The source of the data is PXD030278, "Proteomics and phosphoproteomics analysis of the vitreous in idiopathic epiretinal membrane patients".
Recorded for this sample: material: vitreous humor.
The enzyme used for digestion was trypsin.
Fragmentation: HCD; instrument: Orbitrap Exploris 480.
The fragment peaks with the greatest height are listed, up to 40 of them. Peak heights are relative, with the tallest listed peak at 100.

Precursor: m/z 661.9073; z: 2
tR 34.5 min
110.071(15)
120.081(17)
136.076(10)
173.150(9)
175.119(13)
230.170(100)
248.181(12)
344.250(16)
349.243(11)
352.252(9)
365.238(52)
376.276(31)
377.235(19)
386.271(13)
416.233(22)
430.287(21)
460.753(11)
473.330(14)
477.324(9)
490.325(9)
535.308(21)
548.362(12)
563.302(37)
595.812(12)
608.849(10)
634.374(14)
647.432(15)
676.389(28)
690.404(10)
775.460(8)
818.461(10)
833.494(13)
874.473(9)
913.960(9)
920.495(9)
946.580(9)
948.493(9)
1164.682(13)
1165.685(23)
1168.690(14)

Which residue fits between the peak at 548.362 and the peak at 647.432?
Delta = 99.070; match: valine (V) (residue mass 99.068).

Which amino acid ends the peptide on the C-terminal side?
K, that is, lysine.

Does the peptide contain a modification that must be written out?
Yep: a TMT 6/10/11-plex tag on the N-terminus and a TMT 6/10/11-plex tag on K8.

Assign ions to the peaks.
y1 at 376.28, y2 at 477.32, y3 at 548.36, y4 at 647.43, y6 at 833.49, y7 at 946.58, b1 at 377.24, b2 at 490.33, b4 at 676.39, b5 at 775.46, a1 at 349.24, Imm-F at 120.08, cleaved tag at 230.17

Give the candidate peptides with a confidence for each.
[+229.1629]-FIADVATK[+229.1629] (near certain)